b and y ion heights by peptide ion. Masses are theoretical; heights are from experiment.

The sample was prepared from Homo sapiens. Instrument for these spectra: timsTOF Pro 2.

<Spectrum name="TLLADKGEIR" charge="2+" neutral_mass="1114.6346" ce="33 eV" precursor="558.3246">
<mz>288.20 474.27 602.36 717.39 788.43 901.51 1014.59</mz>
<intensity>2778 6943 3518 9999 9071 6113 3425</intensity>
<ion>"y2" "y4" "y5" "y6" "y7" "y8" "y9"</ion>
</Spectrum>

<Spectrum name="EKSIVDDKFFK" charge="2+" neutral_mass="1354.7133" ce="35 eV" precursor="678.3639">
<mz>294.18 345.18 441.25 458.26 569.34 684.37 799.40 898.47 1011.55 1062.55 1098.58</mz>
<intensity>5292 3676 5000 7060 6762 8085 3235 3088 9706 9999 6762</intensity>
<ion>"y2" "b3" "y3" "b4" "y4" "y5" "y6" "y7" "y8" "b9" "y9"</ion>
</Spectrum>

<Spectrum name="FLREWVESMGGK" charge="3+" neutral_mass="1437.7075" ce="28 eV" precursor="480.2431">
<mz>147.11 261.16 261.16 366.70 392.20 417.26 479.23 546.30 589.78 589.79 608.27 646.33 707.34 732.38 831.45 960.49</mz>
<intensity>7768 4196 4106 2856 4375 4196 9999 2500 3481 4731 7856 4465 4375 2142 4731 4196</intensity>
<ion>"y1" "y3" "b2" "b5 2+" "y4" "b3" "y5" "b4" "y10 2+" "b9 2+" "y6" "y11 2+" "y7" "b5" "b6" "b7"</ion>
</Spectrum>

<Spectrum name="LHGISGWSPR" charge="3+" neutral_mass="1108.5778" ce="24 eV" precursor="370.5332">
<mz>251.15 272.17 308.17 359.20 421.26 545.28 565.31 602.30</mz>
<intensity>6987 9999 3835 6440 3152 3012 1506 3152</intensity>
<ion>"b2" "y2" "b3" "y3" "b4" "y4" "b6" "y5"</ion>
</Spectrum>

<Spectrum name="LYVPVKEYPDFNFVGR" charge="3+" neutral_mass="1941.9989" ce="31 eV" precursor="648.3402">
<mz>277.15 473.28 476.24 478.28 557.77 592.32 686.34 739.39 784.40 833.93 854.42 915.46 951.47 1114.53 1204.62 1243.57 1351.69 1371.67 1470.74</mz>
<intensity>8651 2472 8988 5395 6967 7304 6742 9999 6518 5058 2810 6293 2585 4719 4270 5283 1124 6742 1461</intensity>
<ion>"b2" "b4" "y8 2+" "y4" "y9 2+" "y5" "y11 2+" "y6" "y13 2+" "y14 2+" "y7" "y15 2+" "y8" "y9" "b10" "y10" "b11" "y11" "y12"</ion>
</Spectrum>

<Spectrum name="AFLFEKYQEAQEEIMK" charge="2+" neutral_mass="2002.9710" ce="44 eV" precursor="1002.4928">
<mz>278.15 332.20 479.27 608.31 777.38 848.42 1105.52 1227.60 1268.58 1525.72</mz>
<intensity>5678 9999 1235 2964 4321 3086 4692 1482 1482 1357</intensity>
<ion>"y2" "b3" "b4" "b5" "y6" "y7" "y9" "b10" "y10" "y12"</ion>
</Spectrum>

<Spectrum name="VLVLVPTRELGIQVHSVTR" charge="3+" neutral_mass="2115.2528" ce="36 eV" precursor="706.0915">
<mz>213.16 312.23 349.70 425.31 462.27 470.27 498.78 524.38 555.32 599.33 698.39 748.42 796.95 826.45 846.48 903.02 952.56 996.56 1007.62 1009.10 1109.64 1120.71 1177.73</mz>
<intensity>6786 4196 7856 9999 6161 3840 4643 4018 5805 4375 4553 5356 7768 4465 4553 9555 4553 893 3750 4018 3481 982 1250</intensity>
<ion>"b2" "b3" "y6 2+" "b4" "y4" "y8 2+" "y9 2+" "b5" "y10 2+" "y5" "y6" "y13 2+" "y14 2+" "y7" "y15 2+" "y16 2+" "y17 2+" "y9" "b9" "y18 2+" "y10" "b10" "b11"</ion>
</Spectrum>

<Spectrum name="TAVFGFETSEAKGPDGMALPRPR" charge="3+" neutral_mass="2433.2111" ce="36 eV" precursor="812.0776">
<mz>419.23 449.26 583.81 623.32 638.41 747.90 841.94 897.51 906.46 979.99 1008.50 1082.03 1082.04 1131.57</mz>
<intensity>2293 2385 4221 3303 917 7983 4677 2293 1009 3027 4221 4128 9999 5414</intensity>
<ion>"b4" "y8 2+" "y11 2+" "b6" "y5" "y14 2+" "y16 2+" "y8" "y17 2+" "y18 2+" "y19 2+" "b21 2+" "y20 2+" "y21 2+"</ion>
</Spectrum>

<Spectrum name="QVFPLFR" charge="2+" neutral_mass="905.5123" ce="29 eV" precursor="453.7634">
<mz>322.19 375.20 435.27 532.32 679.39 778.46</mz>
<intensity>7939 5195 7157 9999 7450 3725</intensity>
<ion>"y2" "b3" "y3" "y4" "y5" "y6"</ion>
</Spectrum>

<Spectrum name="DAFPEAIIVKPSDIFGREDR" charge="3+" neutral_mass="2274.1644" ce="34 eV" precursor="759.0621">
<mz>187.07 290.15 334.14 431.19 446.74 504.25 560.24 596.29 631.27 660.34 709.87 744.36 766.41 822.96 857.44 858.48 892.46 923.00 956.51 971.52 1191.58</mz>
<intensity>1363 4885 2727 9887 5341 9887 2842 6703 2954 2273 2727 3977 2386 4431 5000 7157 4885 4885 1250 9999 1136</intensity>
<ion>"b2" "y2" "b3" "b4" "y7 2+" "y8 2+" "b5" "y10 2+" "b6" "y11 2+" "y12 2+" "b7" "y13 2+" "y14 2+" "b8" "y15 2+" "y7" "y16 2+" "b9" "y17 2+" "y10"</ion>
</Spectrum>

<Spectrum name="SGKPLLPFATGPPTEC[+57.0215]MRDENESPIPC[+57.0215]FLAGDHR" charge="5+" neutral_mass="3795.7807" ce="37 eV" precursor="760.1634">
<mz>312.18 370.21 420.75 483.29 536.75 555.26 596.38 668.35 911.53 975.45 1028.50 1072.49 1072.50 1185.58 1267.55</mz>
<intensity>4365 3662 9013 1409 9999 3520 4787 1409 1409 2956 3520 4787 6479 5634 1409</intensity>
<ion>"y2" "b4" "b8 2+" "b5" "y9 2+" "y5" "b6" "y6" "b9" "y8" "b19 2+" "y18 2+" "y9" "y10" "y21 2+"</ion>
</Spectrum>

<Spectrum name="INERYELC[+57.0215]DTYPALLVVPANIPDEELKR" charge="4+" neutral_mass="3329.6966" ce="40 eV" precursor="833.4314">
<mz>443.74 597.27 641.34 647.79 674.38 690.88 740.41 886.46 918.47 937.54 1078.50 1193.53 1281.68 1294.57 1380.75 1457.64</mz>
<intensity>5864 3794 7240 4311 1723 1723 1723 7411 4138 4311 4311 1897 9999 3964 1723 4655</intensity>
<ion>"y7 2+" "b9 2+" "y11 2+" "b10 2+" "y5" "y12 2+" "y13 2+" "y7" "b7" "y17 2+" "b8" "b9" "y11" "b10" "y12" "b11"</ion>
</Spectrum>